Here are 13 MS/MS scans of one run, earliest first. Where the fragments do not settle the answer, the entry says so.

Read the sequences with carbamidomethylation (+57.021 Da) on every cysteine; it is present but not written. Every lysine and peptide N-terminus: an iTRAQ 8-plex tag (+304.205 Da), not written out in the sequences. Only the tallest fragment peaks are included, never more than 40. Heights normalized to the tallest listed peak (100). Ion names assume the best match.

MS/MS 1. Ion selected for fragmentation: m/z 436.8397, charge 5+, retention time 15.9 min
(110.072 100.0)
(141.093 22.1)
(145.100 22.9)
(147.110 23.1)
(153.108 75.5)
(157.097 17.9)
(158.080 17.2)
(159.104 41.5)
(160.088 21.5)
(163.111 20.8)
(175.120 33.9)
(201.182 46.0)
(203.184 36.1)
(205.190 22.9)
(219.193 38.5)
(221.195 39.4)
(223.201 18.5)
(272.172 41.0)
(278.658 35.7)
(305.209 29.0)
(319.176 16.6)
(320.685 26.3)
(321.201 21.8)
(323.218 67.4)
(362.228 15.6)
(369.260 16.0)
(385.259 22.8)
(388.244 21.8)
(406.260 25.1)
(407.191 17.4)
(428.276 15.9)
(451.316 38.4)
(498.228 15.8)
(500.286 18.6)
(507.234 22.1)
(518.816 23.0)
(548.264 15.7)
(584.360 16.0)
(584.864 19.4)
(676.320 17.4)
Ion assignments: 110.07: immonium H, 320.69: b3++, 406.26: b1, 451.32: y1
Best candidate: TPHVADAPNRHNDK (prob. 60%) or something unlisted (prob. 40%)
Measured neutral mass: 2179.162 Da

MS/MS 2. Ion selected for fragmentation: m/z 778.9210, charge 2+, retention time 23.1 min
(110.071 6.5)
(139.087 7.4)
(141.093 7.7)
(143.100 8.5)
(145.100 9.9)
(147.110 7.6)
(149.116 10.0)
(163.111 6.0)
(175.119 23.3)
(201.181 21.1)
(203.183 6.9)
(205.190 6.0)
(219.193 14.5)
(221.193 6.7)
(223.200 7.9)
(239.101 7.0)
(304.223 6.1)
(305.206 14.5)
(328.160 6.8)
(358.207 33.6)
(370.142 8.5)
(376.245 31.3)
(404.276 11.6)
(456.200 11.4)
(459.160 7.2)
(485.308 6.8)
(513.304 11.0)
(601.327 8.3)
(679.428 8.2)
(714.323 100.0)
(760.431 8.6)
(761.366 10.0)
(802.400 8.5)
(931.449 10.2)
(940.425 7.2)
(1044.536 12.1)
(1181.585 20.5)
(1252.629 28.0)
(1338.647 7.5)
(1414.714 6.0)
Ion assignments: 110.07: immonium H, 175.12: y1, 376.25: b1, 485.31: a2, 513.30: b2, 601.33: y5, 802.40: y7, 931.45: y8, 1044.54: y9, 1181.59: y10
Best candidate: AHLESNPSLER (prob. 99%)
Cleavages seen: 6 of 10
Source protein: 60S acidic ribosomal protein P0 (C7M84_022653, A0A3R7T0I1)
Organism: Penaeus vannamei
Measured neutral mass: 1555.827 Da

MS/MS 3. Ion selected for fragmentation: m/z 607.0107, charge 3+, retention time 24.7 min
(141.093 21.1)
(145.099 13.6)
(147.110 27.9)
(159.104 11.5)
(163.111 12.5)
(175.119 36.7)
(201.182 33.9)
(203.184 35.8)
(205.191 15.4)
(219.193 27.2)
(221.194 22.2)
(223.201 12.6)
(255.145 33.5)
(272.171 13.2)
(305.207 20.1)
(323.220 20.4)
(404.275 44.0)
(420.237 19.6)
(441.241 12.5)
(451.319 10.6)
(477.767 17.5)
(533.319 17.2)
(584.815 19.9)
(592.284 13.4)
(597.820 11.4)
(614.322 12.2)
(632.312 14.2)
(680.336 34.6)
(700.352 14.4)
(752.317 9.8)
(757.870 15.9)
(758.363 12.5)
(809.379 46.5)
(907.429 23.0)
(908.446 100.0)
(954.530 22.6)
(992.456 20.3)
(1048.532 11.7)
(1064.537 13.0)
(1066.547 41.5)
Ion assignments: 441.24: b4++, 451.32: y1
Best candidate: REYQLTDSAK (prob. 60%) or something unlisted (prob. 40%)
Measured neutral mass: 1818.010 Da

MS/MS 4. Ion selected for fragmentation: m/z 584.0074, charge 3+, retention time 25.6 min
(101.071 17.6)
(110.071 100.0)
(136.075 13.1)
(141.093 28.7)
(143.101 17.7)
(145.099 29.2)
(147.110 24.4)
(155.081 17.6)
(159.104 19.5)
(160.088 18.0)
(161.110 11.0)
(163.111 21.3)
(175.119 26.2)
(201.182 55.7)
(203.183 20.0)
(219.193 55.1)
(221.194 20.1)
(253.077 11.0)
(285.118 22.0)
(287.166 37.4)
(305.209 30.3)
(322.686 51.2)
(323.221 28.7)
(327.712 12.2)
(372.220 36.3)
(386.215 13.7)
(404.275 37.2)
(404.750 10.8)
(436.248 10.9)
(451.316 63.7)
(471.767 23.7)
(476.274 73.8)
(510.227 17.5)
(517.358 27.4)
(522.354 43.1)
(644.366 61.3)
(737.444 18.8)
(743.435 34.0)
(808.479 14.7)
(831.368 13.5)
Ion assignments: 101.07: immonium Q, 404.75: y5++, 451.32: y1, 476.27: b2, 522.35: y2, 644.37: b4, 737.44: y4, 743.44: b5, 808.48: y5
Best candidate: GNPAVQAASQAK (prob. 99%)
Cleavages seen: 7 of 11
Source protein: NAD(+) ADP-ribosyltransferase (C7M84_003327, A0A3R7PNU5)
Organism: Penaeus vannamei
Measured neutral mass: 1749.000 Da

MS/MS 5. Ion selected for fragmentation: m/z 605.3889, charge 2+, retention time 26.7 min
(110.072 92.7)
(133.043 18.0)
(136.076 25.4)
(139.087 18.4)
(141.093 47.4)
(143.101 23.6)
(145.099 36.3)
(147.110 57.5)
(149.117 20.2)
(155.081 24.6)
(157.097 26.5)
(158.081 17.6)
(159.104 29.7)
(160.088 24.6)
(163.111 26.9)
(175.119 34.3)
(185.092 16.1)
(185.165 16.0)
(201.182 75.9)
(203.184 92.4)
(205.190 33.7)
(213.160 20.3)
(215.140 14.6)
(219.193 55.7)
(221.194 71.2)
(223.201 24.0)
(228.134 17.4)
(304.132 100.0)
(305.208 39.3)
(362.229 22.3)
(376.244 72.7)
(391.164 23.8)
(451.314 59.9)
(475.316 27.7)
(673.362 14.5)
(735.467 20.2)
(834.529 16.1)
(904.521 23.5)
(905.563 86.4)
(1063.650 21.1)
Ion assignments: 305.21: intact tag, 376.24: b1, 451.31: y1, 475.32: b2, 735.47: y5, 834.53: y6
Best candidate: AVGGLGK (prob. 90%)
Cleavages seen: 3 of 6
Source protein: Dermcidin (DCD, P81605)
Organism: Homo sapiens
Measured neutral mass: 1208.763 Da

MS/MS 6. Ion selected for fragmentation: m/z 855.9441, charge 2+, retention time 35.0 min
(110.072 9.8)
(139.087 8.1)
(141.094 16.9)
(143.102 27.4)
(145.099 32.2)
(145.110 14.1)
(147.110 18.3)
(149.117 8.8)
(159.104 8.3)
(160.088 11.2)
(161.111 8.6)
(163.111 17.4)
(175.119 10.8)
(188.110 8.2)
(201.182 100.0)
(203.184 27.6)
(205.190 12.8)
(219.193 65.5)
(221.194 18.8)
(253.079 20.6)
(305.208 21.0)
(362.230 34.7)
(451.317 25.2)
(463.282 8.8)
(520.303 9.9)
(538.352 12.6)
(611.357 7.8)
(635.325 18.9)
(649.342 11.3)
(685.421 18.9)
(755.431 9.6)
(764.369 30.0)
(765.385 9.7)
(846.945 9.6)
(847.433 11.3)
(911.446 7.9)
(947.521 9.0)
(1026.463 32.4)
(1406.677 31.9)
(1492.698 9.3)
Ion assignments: 362.23: b1, 451.32: y1, 463.28: b2, 520.30: b3, 538.35: y2, 649.34: b4, 685.42: y3, 764.37: b5, 846.95: parent-H2O++, 847.43: parent-NH3++, 911.45: b6, 947.52: y5, 1026.46: b7
Best candidate: GTGEDFDFSK (prob. 99%)
Cleavages seen: 9 of 9
Source protein: Rab GDP dissociation inhibitor (C7M84_002614, A0A3R7N6N6)
Organism: Penaeus vannamei
Measured neutral mass: 1709.874 Da

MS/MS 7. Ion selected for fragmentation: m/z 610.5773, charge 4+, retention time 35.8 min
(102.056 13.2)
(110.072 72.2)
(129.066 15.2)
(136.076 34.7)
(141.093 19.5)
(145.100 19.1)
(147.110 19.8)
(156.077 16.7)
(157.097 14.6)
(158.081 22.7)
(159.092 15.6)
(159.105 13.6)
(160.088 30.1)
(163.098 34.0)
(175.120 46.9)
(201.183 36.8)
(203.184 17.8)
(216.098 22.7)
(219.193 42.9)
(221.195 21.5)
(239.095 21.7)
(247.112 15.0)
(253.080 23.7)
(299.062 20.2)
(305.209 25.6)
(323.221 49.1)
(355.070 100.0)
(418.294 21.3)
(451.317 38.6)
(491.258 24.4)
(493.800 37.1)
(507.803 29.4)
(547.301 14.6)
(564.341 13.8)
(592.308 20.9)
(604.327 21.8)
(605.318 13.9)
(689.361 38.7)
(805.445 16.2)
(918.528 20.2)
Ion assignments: 102.06: immonium E, 110.07: immonium H, 175.12: y1, 491.26: y5, 592.31: y6, 689.36: y7
Best candidate: TNPSDPALAHLESLPTSAGTR (prob. 60%) or something unlisted (prob. 40%)
Measured neutral mass: 2438.280 Da

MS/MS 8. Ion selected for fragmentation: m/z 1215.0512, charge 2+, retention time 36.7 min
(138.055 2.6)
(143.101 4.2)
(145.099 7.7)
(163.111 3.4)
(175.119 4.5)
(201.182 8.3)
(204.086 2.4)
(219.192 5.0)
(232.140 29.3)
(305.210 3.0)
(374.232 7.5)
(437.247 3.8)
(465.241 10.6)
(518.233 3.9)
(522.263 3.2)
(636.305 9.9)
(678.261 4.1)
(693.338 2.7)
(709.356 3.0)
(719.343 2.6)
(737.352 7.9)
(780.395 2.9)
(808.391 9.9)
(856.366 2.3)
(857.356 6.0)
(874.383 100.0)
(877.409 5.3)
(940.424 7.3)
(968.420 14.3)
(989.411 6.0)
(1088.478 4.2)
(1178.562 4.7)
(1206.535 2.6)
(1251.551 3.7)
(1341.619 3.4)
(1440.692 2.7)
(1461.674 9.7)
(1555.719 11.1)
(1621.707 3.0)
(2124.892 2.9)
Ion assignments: 175.12: y1, 232.14: y2, 305.21: intact tag, 437.25: a1, 465.24: b1, 518.23: y5, 522.26: b2, 636.31: b3, 678.26: y6, 709.36: a4, 719.34: b4-H2O, 737.35: b4, 780.40: a5, 808.39: b5, 856.37: y8-H2O, 857.36: y8-NH3, 874.38: y8, 940.42: a6, 968.42: b6, 989.41: y9, 1088.48: y10, 1178.56: b8, 1206.54: parent-NH3++, 1251.55: y11, 1341.62: b9, 1440.69: b10, 1461.67: y13, 1555.72: b11, 1621.71: y14
Best candidate: CGNTACPLYVDPVCGNDGR (prob. 99%)
Cleavages seen: 14 of 18
Source protein: KPI2 (I3RMR8)
Organism: Penaeus vannamei
Measured neutral mass: 2428.088 Da

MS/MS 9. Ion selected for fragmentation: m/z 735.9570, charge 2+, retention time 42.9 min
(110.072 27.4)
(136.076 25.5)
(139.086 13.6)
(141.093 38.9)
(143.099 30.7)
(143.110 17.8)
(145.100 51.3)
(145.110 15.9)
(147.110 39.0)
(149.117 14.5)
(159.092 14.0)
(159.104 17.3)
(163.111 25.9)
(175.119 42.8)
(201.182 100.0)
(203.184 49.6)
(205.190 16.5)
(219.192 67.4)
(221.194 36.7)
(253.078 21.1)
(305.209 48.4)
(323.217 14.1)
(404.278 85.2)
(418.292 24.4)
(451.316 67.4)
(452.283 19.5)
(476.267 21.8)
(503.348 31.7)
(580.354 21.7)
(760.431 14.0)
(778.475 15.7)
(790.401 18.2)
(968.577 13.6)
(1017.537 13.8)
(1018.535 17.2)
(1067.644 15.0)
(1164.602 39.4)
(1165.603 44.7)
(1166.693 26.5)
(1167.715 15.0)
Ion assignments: 404.28: b1, 451.32: y1, 476.27: y5-NH3++, 503.35: b2, 580.35: y2, 778.48: b4, 968.58: y5, 1067.64: y6
Best candidate: VVFQLEK (prob. 99%)
Cleavages seen: 5 of 6
Source protein: Cj-cadherin (C7M84_012364, A0A3R7PF45)
Organism: Penaeus vannamei
Measured neutral mass: 1469.899 Da

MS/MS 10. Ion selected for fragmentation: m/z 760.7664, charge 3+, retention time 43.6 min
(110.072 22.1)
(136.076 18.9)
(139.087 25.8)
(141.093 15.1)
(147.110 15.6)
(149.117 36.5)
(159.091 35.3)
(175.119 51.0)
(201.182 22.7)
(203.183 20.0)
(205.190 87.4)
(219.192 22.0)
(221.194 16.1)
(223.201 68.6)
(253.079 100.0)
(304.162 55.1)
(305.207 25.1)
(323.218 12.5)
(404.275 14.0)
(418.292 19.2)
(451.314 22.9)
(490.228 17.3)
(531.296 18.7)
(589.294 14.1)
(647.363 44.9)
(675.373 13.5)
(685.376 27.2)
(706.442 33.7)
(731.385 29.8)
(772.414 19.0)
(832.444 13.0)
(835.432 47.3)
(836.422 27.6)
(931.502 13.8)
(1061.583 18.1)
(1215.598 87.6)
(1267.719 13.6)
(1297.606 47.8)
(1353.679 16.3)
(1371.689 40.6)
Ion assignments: 159.09: immonium W, 451.31: y1, 531.30: b7++, 706.44: y4, 731.39: b10++, 1061.58: b7
Best candidate: RLDETAAWVDLPGTK (prob. 90%)
Cleavages seen: 4 of 14
Source protein: Thioredoxin domain-containing protein 11 (C7M84_012442, A0A3R7M7P1)
Organism: Penaeus vannamei
Measured neutral mass: 2279.277 Da

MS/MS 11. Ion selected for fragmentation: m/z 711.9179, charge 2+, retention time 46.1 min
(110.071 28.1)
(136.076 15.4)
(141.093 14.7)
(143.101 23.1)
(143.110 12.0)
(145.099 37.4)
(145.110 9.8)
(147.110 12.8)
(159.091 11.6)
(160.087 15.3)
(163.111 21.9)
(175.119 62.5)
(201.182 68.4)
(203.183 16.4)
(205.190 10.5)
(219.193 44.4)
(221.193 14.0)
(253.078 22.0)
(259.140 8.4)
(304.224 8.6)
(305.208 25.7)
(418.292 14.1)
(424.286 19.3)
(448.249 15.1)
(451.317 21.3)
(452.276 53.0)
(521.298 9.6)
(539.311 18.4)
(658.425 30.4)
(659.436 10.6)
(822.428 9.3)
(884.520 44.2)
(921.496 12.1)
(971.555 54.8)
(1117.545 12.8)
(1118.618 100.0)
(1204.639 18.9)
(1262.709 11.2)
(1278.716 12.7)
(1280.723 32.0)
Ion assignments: 175.12: y1, 259.14: y2-NH3, 424.29: a1, 452.28: b1, 521.30: b2-H2O, 539.31: b2, 658.43: y6, 822.43: b5, 884.52: y8, 921.50: b6, 971.56: y9
Best candidate: FSPEGVLLTR (prob. 99%)
Cleavages seen: 6 of 9
Measured neutral mass: 1421.821 Da

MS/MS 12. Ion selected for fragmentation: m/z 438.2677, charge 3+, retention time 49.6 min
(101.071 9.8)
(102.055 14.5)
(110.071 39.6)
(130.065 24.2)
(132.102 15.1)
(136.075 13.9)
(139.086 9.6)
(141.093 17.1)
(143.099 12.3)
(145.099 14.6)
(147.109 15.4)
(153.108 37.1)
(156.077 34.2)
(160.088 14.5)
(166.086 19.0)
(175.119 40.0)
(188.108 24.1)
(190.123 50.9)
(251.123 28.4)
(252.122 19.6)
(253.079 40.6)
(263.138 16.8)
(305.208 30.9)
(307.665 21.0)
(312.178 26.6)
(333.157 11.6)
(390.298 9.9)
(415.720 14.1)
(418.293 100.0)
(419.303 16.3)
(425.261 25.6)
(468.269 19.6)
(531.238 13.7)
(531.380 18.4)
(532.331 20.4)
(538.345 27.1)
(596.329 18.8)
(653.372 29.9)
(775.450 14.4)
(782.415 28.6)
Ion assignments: 102.06: immonium E, 110.07: immonium H, 175.12: y1, 312.18: y2, 390.30: a1, 418.29: b1, 425.26: y3, 531.38: b2, 538.35: y4, 653.37: y5, 775.45: b4, 782.42: y6
Best candidate: LIEDLIHR (prob. 99%)
Cleavages seen: 7 of 7
Source protein: Exocyst complex component 1 (C7M84_004504, A0A3R7N489)
Organism: Penaeus vannamei
Measured neutral mass: 1311.781 Da

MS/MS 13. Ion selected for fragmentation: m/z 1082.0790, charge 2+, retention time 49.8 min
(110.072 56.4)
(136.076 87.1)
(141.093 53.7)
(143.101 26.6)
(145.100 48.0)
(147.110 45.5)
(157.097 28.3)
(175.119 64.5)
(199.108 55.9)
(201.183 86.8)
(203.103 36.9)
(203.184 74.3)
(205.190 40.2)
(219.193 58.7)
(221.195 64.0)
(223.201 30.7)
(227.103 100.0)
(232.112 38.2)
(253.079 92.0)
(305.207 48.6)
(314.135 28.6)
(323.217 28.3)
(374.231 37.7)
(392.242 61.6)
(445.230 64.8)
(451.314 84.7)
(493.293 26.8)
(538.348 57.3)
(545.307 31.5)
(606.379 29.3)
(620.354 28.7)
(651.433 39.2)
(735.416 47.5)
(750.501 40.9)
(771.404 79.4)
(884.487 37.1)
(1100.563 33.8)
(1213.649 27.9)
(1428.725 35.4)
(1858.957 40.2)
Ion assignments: 175.12: y1, 392.24: b1, 493.29: b2, 545.31: y4, 606.38: b3, 735.42: b4, 771.40: y6, 884.49: y7, 1100.56: y9, 1213.65: y10, 1428.73: y12
Best candidate: STLESQLSELPELQER (prob. 99%)
Cleavages seen: 10 of 15
Source protein: Putative golgin subfamily A member 4-like (C7M84_011278, A0A3R7SQ41)
Organism: Penaeus vannamei
Measured neutral mass: 2162.143 Da

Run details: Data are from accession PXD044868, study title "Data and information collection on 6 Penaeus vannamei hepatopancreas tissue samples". Taxonomy: Penaeus vannamei. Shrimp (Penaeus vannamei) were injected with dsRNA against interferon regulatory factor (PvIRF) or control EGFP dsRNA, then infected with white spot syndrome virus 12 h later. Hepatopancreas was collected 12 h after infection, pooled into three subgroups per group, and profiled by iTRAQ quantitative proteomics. Sample conditions: material: hepatopancreas; treatment: white spot syndrome virus infection; time: 12 h post infection. Digestion was done with trypsin. Instrument used: Q Exactive HF.